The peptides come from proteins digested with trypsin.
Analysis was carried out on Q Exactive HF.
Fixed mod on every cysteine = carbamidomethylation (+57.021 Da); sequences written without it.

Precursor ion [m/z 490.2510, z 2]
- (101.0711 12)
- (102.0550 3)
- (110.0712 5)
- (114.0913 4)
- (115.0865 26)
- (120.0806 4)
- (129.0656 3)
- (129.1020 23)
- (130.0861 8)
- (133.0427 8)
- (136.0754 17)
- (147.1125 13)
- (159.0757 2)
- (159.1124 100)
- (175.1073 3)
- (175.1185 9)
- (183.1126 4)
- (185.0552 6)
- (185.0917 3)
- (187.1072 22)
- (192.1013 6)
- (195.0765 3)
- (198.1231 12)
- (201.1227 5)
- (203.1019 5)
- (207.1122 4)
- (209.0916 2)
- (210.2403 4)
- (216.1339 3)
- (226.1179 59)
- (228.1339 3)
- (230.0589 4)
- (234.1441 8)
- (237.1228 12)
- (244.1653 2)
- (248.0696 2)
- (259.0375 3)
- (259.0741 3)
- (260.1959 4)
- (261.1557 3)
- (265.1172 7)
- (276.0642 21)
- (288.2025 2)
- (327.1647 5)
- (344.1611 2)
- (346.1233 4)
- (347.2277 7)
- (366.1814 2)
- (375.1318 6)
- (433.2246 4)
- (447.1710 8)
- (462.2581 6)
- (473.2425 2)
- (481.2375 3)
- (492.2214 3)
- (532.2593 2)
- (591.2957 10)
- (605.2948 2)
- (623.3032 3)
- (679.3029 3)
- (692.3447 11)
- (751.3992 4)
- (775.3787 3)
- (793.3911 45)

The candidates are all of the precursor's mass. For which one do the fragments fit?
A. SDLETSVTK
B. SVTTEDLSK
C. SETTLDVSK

B, namely SVTTEDLSK. Match counts for b and y ions: 2 for A, 8 for B and 3 for C.

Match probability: 0.99
Labelled peaks:
159.1124 → a2
793.3911 → y7
129.1020 → y1-18
187.1072 → b2
147.1125 → y1
692.3447 → y6
591.2957 → y5
234.1441 → y2
130.0861 → y1-17
447.1710 → internal TTED
347.2277 → y3
462.2581 → y4
201.1227 → internal VT
203.1019 → internal TT
183.1126 → internal VT-18
346.1233 → internal TED
102.0550 → imm(E)
775.3787 → y7-18
175.1073 → internal TT-28
216.1339 → y2-18
185.0917 → internal TT-18